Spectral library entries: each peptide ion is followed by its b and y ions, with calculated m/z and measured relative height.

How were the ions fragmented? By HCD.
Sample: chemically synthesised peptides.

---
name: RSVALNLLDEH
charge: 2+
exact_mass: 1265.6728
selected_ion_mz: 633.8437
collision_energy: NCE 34
peaks:
  156.077: 1000  # y1
  264.169: 10  # b5²⁺
  285.119: 220  # y2
  321.190: 20  # b6²⁺
  343.209: 20  # b3
  377.732: 40  # b7²⁺
  400.146: 180  # y3
  414.246: 50  # b4
  513.230: 50  # y4
  527.330: 60  # b5
  626.314: 20  # y5
  641.373: 180  # b6
  740.357: 10  # y6
  754.457: 110  # b7
  867.541: 80  # b8
  982.568: 380  # b9
  1111.611: 190  # b10

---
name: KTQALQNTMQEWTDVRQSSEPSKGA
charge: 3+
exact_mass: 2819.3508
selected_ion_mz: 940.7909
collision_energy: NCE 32
peaks:
  147.076: 25  # y2
  230.150: 175  # b2
  275.171: 675  # y3
  358.208: 125  # b3
  362.203: 100  # y4
  429.246: 200  # b4
  443.243: 150  # b8²⁺
  459.256: 1000  # y5
  542.330: 300  # b5
  572.793: 25  # b10²⁺
  573.299: 375  # y11²⁺
  630.813: 50  # y12²⁺
  637.314: 75  # b11²⁺
  670.388: 225  # b6
  675.331: 75  # y7
  681.336: 50  # y13²⁺
  762.363: 75  # y8
  774.376: 125  # y14²⁺
  784.431: 75  # b7
  838.897: 100  # y15²⁺
  885.479: 150  # b8
  902.927: 50  # y16²⁺
  965.976: 75  # b16²⁺
  968.447: 100  # y17²⁺
  1016.519: 100  # b9
  1018.971: 50  # y18²⁺
  1046.522: 75  # y10
  1073.521: 50  # b18²⁺
  1075.992: 150  # y19²⁺
  1117.037: 50  # b19²⁺
  1140.021: 125  # y20²⁺
  1144.578: 75  # b10
  1145.591: 200  # y11
  1181.558: 500  # b20²⁺
  1196.563: 150  # y21²⁺
  1232.082: 100  # y22²⁺
  1260.618: 75  # y12
  1273.620: 225  # b11
  1296.111: 50  # y23²⁺
  1346.635: 100  # y24²⁺
  1361.666: 75  # y13

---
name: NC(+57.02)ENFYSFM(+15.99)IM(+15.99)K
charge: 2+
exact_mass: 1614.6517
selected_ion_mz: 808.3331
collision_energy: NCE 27
peaks:
  147.113: 160  # y1
  275.081: 1000  # b2
  294.148: 360  # y2
  404.123: 530  # b3
  407.232: 240  # y3
  518.166: 260  # b4
  554.268: 260  # y4
  665.235: 410  # b5
  701.336: 290  # y5
  751.312: 110  # y11²⁺
  788.368: 950  # y6
  828.298: 20  # b6
  951.431: 990  # y7
  1098.500: 390  # y8
  1209.434: 20  # b9
  1212.543: 420  # y9
  1341.585: 390  # y10

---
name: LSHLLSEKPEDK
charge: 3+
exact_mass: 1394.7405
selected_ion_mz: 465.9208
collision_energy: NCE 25
peaks:
  147.113: 182  # y1
  201.123: 182  # b2
  244.621: 136  # y4²⁺
  262.140: 364  # y2
  308.669: 45  # y5²⁺
  338.182: 227  # b3
  416.706: 91  # y7²⁺
  451.266: 182  # b4
  473.248: 182  # y8²⁺
  488.235: 682  # y4
  529.790: 273  # y9²⁺
  564.350: 136  # b5
  567.811: 227  # b10²⁺
  598.320: 1000  # y10²⁺
  616.330: 136  # y5
  625.325: 273  # b11²⁺
  641.836: 1000  # y11²⁺
  651.382: 45  # b6
  780.425: 136  # b7
  832.405: 91  # y7
  945.489: 136  # y8
  1058.573: 45  # y9

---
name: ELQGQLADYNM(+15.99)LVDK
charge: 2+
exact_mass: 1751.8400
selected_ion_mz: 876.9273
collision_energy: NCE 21
peaks:
  147.113: 49  # y1
  243.134: 49  # b2
  262.140: 415  # y2
  361.208: 171  # y3
  371.193: 195  # b3
  428.214: 73  # b4
  474.292: 98  # y4
  556.273: 219  # b5
  621.328: 73  # y5
  663.324: 24  # y11²⁺
  669.357: 342  # b6
  691.835: 73  # y12²⁺
  735.371: 244  # y6
  740.394: 195  # b7
  755.864: 708  # y13²⁺
  812.406: 49  # y14²⁺
  855.421: 98  # b8
  898.434: 244  # y7
  1013.461: 634  # y8
  1018.484: 73  # b9
  1084.498: 1000  # y9
  1197.582: 585  # y10
  1279.562: 24  # b11
  1325.641: 98  # y11
  1382.662: 439  # y12
  1392.646: 49  # b12
  1491.715: 98  # b13
  1606.742: 24  # b14

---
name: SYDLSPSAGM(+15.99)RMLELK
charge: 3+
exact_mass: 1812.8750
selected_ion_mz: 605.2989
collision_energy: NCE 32
peaks:
  147.113: 260  # y1
  251.103: 430  # b2
  260.197: 410  # y2
  366.130: 640  # b3
  389.239: 40  # y3
  479.214: 30  # b4
  497.265: 20  # y8²⁺
  502.324: 10  # y4
  532.783: 30  # y9²⁺
  566.246: 20  # b5
  576.299: 50  # y10²⁺
  624.826: 1000  # y11²⁺
  668.342: 820  # y12²⁺
  724.884: 370  # y13²⁺
  782.397: 950  # y14²⁺
  863.929: 40  # y15²⁺
  936.501: 10  # y7
  993.522: 40  # y8
  1064.559: 30  # y9
  1151.591: 40  # y10
  1248.644: 80  # y11
  1335.676: 20  # y12

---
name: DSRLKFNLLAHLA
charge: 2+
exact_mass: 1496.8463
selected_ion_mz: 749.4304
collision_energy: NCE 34
peaks:
  203.066: 20  # b2
  203.139: 80  # y2
  340.198: 400  # y3
  359.167: 80  # b3
  411.235: 110  # y4
  472.251: 50  # b4
  487.775: 70  # b8²⁺
  524.319: 30  # y5
  544.317: 40  # b9²⁺
  579.835: 60  # b10²⁺
  600.346: 50  # b5
  648.365: 1000  # b11²⁺
  691.917: 130  # y12²⁺
  704.907: 340  # b12²⁺
  747.415: 30  # b6
  861.458: 60  # b7
  898.515: 10  # y8
  974.542: 100  # b8
  1026.609: 10  # y9
  1087.626: 190  # b9
  1158.663: 440  # b10
  1295.722: 30  # b11

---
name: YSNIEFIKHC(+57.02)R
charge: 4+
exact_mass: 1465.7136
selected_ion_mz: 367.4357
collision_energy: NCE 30
peaks:
  175.119: 300  # y1
  236.608: 130  # y3²⁺
  251.103: 80  # b2
  287.490: 10  # y6³⁺
  300.655: 300  # y4²⁺
  335.150: 280  # y2
  357.197: 210  # y5²⁺
  365.146: 290  # b3
  430.732: 370  # y6²⁺
  472.209: 1000  # y3
  478.230: 70  # b4
  495.253: 160  # y7²⁺
  551.795: 80  # y8²⁺
  600.303: 800  # y4
  608.816: 10  # y9²⁺
  713.388: 180  # y5
  860.456: 40  # y6
  989.499: 20  # y7